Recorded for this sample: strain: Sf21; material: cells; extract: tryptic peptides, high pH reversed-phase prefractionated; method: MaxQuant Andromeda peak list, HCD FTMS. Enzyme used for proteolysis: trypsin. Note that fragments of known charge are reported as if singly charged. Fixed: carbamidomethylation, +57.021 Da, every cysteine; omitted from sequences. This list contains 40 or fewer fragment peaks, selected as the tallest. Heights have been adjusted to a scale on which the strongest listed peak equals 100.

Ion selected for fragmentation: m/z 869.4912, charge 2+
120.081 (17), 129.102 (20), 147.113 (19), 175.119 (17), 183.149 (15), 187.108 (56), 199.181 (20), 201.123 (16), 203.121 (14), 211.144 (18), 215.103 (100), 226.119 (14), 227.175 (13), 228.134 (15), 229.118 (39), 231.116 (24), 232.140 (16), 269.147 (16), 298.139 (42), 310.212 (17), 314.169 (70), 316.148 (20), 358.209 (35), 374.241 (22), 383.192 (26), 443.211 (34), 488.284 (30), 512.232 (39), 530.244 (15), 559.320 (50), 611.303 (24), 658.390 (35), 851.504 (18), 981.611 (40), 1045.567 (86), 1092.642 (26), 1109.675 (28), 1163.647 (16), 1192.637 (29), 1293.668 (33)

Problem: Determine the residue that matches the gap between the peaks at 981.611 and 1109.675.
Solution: That is a gap of 128.064, so it matches glutamine (Q) (residue mass 128.059).

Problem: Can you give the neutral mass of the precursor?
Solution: With 1.00728 as the proton mass, (m/z − 1.00728) × 2 = 1736.968 Da.

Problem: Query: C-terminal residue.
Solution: The residue is lysine (K).

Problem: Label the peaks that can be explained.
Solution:
y1 +K: 147.113
y4 +GGI: 374.241
y5 +N: 488.284
y6 +A: 559.320
y7 +V: 658.390
y10 +IPI: 981.611
y11 +Q: 1109.675
b2 +DV: 215.103
b3 +V: 314.169
b4 +E: 443.211
b5 +S: 530.244
y1-H2O: 129.102
y9-NH3: 851.504
y11-NH3: 1092.642
b5-H2O: 512.232
b6-H2O: 611.303
a2: 187.108
int IP-CO: 183.149
int VE-CO: 201.123
int IP: 211.144
int VQ: 228.134
int VE: 229.118
int VES-H2O: 298.139
int PIV: 310.212
int VES: 316.148

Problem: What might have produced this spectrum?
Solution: {"DVVESVQIPIVANGGIK": 0.99}